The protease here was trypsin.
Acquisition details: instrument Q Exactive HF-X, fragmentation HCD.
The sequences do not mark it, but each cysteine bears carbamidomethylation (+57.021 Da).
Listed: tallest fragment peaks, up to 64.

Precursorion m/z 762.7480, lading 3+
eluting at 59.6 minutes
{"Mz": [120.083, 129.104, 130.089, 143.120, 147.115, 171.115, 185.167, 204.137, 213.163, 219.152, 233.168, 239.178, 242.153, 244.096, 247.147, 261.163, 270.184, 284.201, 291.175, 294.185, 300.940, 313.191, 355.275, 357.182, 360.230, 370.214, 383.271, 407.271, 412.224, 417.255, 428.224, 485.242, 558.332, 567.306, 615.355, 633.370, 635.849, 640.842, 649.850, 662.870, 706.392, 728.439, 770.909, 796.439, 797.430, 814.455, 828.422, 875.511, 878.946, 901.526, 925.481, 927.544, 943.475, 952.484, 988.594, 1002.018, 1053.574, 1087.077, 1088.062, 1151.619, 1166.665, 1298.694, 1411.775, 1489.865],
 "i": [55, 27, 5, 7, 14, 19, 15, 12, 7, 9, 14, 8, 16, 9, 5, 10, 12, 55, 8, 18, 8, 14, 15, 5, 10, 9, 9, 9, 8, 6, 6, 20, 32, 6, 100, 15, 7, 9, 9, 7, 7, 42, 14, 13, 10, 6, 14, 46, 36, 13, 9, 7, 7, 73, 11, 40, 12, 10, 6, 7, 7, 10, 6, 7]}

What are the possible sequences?
LGIVFTDTDSALKEYPELFK - 0.99

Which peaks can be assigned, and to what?
120.083 = imm. F, 129.104 = y1-H2O, 130.089 = y1-NH3, 143.120 = a2, 147.115 = y1, 171.115 = b2, 185.167 = int(IV-CO), 204.137 = y3++, 213.163 = int(IV), 219.152 = int(VF-CO), 233.168 = int(LF-CO), 247.147 = int(VF), 261.163 = int(LF), 270.184 = int(GIV), 284.201 = b3, 294.185 = y2, 355.275 = a4, 383.271 = b4, 407.271 = y3, 417.255 = int(GIVF), 615.355 = y5-H2O, 633.370 = y5, 662.870 = y11++, 770.909 = y13++, 796.439 = y6, 828.422 = y14++, 878.946 = y15++, 925.481 = y7, 943.475 = y16-H2O++, 952.484 = y16++, 1002.018 = y17++, 1053.574 = y8, 1087.077 = y19++, 1166.665 = y9
Probable second peptide in the scan: AGLQDPSKPLGSFLFLGPTGVGK (3+), giving 242.153 = b3, 360.230 = y4, 370.214 = b4, 485.242 = b5, 558.332 = y6, 728.439 = y8, 797.430 = b8, 875.511 = y9, 988.594 = y10, 1151.619 = b12, 1298.694 = b13, 1411.775 = b14, 1489.865 = y15